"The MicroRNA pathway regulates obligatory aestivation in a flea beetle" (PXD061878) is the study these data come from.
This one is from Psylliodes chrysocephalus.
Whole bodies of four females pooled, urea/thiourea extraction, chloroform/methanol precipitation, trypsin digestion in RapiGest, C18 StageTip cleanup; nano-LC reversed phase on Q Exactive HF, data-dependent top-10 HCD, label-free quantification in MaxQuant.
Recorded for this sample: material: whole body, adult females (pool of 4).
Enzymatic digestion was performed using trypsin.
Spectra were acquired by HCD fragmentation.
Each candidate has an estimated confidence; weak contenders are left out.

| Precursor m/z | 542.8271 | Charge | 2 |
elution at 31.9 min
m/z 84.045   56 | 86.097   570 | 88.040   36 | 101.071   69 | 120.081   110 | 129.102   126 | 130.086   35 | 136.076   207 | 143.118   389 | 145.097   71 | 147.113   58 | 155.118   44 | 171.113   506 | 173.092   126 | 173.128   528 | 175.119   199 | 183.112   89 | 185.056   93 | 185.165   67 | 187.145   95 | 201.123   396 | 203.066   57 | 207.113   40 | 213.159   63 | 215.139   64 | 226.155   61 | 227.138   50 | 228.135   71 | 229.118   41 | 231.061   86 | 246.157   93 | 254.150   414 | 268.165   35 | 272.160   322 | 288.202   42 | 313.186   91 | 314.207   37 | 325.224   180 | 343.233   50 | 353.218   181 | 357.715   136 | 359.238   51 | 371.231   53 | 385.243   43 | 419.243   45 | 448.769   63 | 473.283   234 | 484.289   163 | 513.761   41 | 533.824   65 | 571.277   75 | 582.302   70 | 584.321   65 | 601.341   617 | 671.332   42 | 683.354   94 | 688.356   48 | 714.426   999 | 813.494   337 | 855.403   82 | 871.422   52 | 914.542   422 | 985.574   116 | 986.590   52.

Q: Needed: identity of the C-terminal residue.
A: R = arginine.

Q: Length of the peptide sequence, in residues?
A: Peptide length = 10 residues.

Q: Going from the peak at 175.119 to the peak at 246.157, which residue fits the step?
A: The spacing comes out at 71.038. That corresponds to alanine (A), residue mass 71.037.

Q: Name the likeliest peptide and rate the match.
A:
  VATVIQNLAR - confident, 99%

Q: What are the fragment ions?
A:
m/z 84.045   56 immonium Q-NH3 | 86.097   570 immonium L/I | 88.040   36 unknown | 101.071   69 immonium Q | 120.081   110 unknown | 129.102   126 unknown | 130.086   35 unknown | 136.076   207 unknown | 143.118   389 a2 | 145.097   71 int(AT-CO) | 147.113   58 unknown | 155.118   44 unknown | 171.113   506 b2 | 173.092   126 int(AT) | 173.128   528 int(TV-CO) | 175.119   199 y1 | 183.112   89 int(TV-H2O) | 185.056   93 unknown | 185.165   67 int(VI-CO) | 187.145   95 unknown | 201.123   396 int(TV) | 203.066   57 unknown | 207.113   40 unknown | 213.159   63 int(VI) | 215.139   64 unknown | 226.155   61 unknown | 227.138   50 unknown | 228.135   71 int(NL) | 229.118   41 unknown | 231.061   86 unknown | 246.157   93 y2 | 254.150   414 b3-H2O | 268.165   35 unknown | 272.160   322 b3 | 288.202   42 unknown | 313.186   91 unknown | 314.207   37 int(TVI) | 325.224   180 unknown | 343.233   50 a4 | 353.218   181 b4-H2O | 357.715   136 y6++ | 359.238   51 y3 | 371.231   53 b4 | 385.243   43 int(ATVI) | 419.243   45 unknown | 448.769   63 y8-H2O++ | 473.283   234 y4 | 484.289   163 y9-H2O++ | 513.761   41 unknown | 533.824   65 precursor-H2O++ | 571.277   75 unknown | 582.302   70 unknown | 584.321   65 y5-NH3 | 601.341   617 y5 | 671.332   42 unknown | 683.354   94 unknown | 688.356   48 unknown | 714.426   999 y6 | 813.494   337 y7 | 855.403   82 unknown | 871.422   52 unknown | 914.542   422 y8 | 985.574   116 y9 | 986.590   52 unknown.

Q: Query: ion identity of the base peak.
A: The ion y6 accounts for m/z 714.426: the last 6 residues (IQNLAR), charge 1+.

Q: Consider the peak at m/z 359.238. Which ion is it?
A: m/z 359.238 is identified as y3, representing the last 3 residues (LAR), charge 1+.